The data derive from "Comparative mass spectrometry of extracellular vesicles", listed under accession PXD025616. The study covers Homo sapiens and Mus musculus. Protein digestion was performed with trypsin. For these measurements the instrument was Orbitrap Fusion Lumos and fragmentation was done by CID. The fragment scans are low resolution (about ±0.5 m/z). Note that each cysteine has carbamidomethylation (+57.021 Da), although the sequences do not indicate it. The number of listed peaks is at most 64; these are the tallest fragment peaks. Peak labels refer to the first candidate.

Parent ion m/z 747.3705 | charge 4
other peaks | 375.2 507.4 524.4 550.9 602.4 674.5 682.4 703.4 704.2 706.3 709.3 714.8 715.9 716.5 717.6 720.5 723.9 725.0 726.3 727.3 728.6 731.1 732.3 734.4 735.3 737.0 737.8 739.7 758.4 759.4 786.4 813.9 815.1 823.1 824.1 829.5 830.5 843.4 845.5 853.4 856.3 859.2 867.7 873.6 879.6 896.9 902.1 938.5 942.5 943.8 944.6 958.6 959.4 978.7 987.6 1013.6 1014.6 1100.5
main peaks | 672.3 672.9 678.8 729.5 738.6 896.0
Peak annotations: 507.4 (y9 2+ or y4-NH3); 524.4 (y4); 672.3 (y12 2+); 758.4 (y6 or b14 2+); 823.1 (b15 2+); 843.4 (b7); 845.5 (y7); 873.6 (y16 2+); 879.6 (b16 2+); 902.1 (y17 2+); 942.5 (b8); 987.6 (b18 2+); 1013.6 (y9); 1014.6 (y9 iso1); 1100.5 (y10)
Best hit: CDLRANLVKNGCGGEIESPASSFHVLR (very high, 99%)
Modifications: only the fixed ones
Elemental formula: C125H204N40O41S2
Calculated monoisotopic mass: 2985.4549 Da
Intensity explained: 31%
Cleavages seen: 10 of 26
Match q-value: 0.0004
Organism: Homo sapiens
Order not shown by the fragments: C1-L7, K9-N10, C12-E15, P19-A20, S21-F23, H24-R27